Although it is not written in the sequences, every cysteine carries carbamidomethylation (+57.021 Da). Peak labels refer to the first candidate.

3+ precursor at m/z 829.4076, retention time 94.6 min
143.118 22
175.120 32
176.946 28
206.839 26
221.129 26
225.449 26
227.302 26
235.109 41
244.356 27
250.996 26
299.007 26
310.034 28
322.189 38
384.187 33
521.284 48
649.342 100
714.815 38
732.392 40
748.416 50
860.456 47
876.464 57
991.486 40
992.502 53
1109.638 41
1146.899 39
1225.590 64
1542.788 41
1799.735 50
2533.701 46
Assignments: y1 175.12 | y2 322.19 | b4 384.19 | y4 521.28 | y5 649.34 | y6 748.42 | y7 876.46 | y8 991.49 | y10 1225.59
Proposed sequence: SPAQNVAFFGLESFDQVQQAFR (prob. 90%)
PTMs: none | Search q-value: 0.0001 | Protein: D-2-hydroxyglutarate dehydrogenase, mitochondrial (MMYC01_201184, A0A175WFG8) | Location: 295-316 | Species: Madurella mycetomatis | Precursor neutral mass: 2485.201 Da | Residues whose order the peaks leave open: S1-Q4, N5-E12, S13-F14, Q19-A20

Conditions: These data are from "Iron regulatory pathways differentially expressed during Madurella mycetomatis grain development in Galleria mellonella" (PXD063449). The material is from Madurella mycetomatis. Mycelia grown 7 days in iron-deplete medium, ground in liquid nitrogen, SDS lysis, FASP tryptic digest; 250 ng peptides on Dionex RSLCnano with Q Exactive, 2 h 13 min gradient, Top15 DDA; Proteome Discoverer search. The sample: strain: MM55; material: mycelia; treatment: iron limitation; time: 7 days; medium: iron-deplete yeast nitrogen base with glucose and glutamine, pH 6.5; extract: SDS lysate, FASP tryptic digest. The protease used was trypsin. Instrument and fragmentation method: Q Exactive, HCD.